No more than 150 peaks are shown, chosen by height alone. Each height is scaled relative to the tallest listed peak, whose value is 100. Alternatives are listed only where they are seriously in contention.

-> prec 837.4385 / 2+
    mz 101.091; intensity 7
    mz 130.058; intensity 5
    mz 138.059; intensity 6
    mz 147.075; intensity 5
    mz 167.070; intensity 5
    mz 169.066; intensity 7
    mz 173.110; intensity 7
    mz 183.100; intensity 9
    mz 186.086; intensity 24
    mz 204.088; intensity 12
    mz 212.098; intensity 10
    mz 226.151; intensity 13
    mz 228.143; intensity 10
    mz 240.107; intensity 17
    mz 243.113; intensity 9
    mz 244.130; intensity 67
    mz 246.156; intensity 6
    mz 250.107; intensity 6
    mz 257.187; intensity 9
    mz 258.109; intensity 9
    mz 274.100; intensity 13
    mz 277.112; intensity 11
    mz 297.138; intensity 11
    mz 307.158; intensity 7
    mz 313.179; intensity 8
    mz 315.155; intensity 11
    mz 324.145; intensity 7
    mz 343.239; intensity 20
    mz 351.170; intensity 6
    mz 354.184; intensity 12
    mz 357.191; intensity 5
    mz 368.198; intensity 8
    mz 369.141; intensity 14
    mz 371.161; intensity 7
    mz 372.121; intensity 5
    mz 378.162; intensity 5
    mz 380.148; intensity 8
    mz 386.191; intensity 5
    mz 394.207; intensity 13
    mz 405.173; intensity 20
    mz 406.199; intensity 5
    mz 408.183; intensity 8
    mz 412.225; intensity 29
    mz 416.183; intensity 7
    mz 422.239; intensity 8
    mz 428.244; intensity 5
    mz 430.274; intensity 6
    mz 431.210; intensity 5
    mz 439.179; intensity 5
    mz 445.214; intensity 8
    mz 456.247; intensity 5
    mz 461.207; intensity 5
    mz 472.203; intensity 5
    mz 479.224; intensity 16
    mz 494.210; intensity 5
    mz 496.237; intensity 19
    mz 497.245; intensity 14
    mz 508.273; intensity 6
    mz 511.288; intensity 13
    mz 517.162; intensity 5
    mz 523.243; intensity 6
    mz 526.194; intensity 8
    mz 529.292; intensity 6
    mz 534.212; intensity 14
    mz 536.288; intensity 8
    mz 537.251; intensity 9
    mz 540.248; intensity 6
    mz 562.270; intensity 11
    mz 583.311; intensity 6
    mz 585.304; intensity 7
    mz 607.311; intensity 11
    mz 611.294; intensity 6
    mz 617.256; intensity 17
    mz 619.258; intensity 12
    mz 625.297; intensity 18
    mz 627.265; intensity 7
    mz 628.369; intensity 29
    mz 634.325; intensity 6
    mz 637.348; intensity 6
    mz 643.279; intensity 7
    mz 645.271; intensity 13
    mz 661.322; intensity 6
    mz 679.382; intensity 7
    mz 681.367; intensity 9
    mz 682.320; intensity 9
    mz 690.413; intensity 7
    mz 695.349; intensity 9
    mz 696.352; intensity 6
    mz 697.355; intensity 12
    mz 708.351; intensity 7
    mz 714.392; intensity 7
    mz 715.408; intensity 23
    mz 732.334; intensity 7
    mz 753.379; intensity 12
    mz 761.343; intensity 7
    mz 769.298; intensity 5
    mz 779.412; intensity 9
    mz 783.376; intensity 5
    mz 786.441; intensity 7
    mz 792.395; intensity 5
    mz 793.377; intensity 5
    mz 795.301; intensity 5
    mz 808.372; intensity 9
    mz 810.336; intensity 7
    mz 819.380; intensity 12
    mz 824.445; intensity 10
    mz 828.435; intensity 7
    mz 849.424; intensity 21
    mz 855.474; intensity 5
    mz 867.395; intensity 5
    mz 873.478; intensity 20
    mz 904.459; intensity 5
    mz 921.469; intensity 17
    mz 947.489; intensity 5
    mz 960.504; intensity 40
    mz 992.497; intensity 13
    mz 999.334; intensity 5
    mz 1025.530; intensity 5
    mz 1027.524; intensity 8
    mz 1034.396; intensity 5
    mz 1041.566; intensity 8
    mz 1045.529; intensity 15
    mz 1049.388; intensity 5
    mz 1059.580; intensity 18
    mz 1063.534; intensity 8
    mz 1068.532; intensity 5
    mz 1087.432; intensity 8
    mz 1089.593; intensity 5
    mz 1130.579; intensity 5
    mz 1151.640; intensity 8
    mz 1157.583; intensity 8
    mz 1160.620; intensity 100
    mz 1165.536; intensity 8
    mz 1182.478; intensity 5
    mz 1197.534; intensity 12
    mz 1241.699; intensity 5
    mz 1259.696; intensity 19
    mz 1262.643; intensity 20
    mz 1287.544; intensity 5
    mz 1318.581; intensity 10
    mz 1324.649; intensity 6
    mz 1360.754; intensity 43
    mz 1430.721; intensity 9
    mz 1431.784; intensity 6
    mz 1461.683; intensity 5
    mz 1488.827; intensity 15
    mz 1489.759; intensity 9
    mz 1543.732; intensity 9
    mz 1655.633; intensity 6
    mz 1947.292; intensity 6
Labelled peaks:
  147.075 y1
  244.130 y2
  315.155 y3
  412.225 y4
  611.294 y6
  682.320 y7
  753.379 y8
  824.445 y9
  536.288 b6
  607.311 b7
  708.351 b8
  779.412 b9
  921.469 b11
  992.497 b12
  1063.534 b13
  1262.643 b15
  1430.721 b17
  394.207 y4-H2O
  523.243 y5-NH3
  904.459 b11-NH3
  1045.529 b13-H2O
  828.435 precursor-H2O 2+
Sequences that fit:
- APAPAQATAAAAAAQPAPQ - 0.90
Precursor mass error: +5.5 ppm | Explained intensity: 19% | Protein match: Alpha/beta hydrolase domain-containing protein 17C (ABHD17C, Q6PCB6) | Organism: Homo sapiens | Neutral mass: 1672.862 Da | Stretches of unproven order: A1-Q6, A14-Q15

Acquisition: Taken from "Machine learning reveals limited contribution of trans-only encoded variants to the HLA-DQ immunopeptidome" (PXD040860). The material is from Homo sapiens. Recorded for this sample: run type: fraction series; strain: IHW09043; material: HLA-homozygous B lymphoblastoid cells; medium: RPMI with 15% fetal bovine serum and sodium pyruvate; extract: HLA-DQ-bound peptides (SPVL3 antibody affinity eluate); fraction: RP-HPLC fraction 17. The peptides were not produced by a protease digestion step. Instrument | TripleTOF 5600.